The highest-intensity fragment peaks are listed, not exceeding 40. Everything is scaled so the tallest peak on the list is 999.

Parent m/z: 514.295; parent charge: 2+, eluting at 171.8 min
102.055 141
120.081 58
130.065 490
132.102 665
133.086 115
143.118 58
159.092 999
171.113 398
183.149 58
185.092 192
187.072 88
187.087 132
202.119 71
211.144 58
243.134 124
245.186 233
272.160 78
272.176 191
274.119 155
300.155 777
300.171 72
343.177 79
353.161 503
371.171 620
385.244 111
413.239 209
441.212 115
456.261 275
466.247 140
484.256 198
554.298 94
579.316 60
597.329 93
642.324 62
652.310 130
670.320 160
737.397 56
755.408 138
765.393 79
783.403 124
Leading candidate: LGELPSWIL
ID confidence: 99%
Other contenders: -
Modifications: none
Bonds covered: 6 of 8
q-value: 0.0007
Organism: Homo sapiens
Specificity: one end was not made by the enzyme
Order taken from the database: L1-G2, P5-S6
Peak assignments: 102.055 (imm E), 132.102 (y1), 143.118 (a2), 159.092 (imm W), 171.113 (b2), 183.149 (internal LP-CO), 185.092 (internal PS), 187.072 (internal GE), 211.144 (internal LP), 243.134 (internal EL), 245.186 (y2), 272.160 (a3), 272.176 (internal WI-CO), 274.119 (internal SW), 300.155 (b3), 300.171 (internal WI), 353.161 (internal PSW-H2O), 371.171 (internal PSW), 385.244 (a4), 413.239 (b4), 484.256 (internal LPSW), 579.316 (b6-H2O), 597.329 (b6), 755.408 (a7), 765.393 (b7-H2O), 783.403 (b7)

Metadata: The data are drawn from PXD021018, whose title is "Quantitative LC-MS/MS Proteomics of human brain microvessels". Sample source (organism): Homo sapiens. Recorded for this sample: material: brain microvessels; extract: tryptic peptides (FASP). The proteins underwent trypsin digestion. Mass spectrometer Q Exactive HF, fragmentation HCD.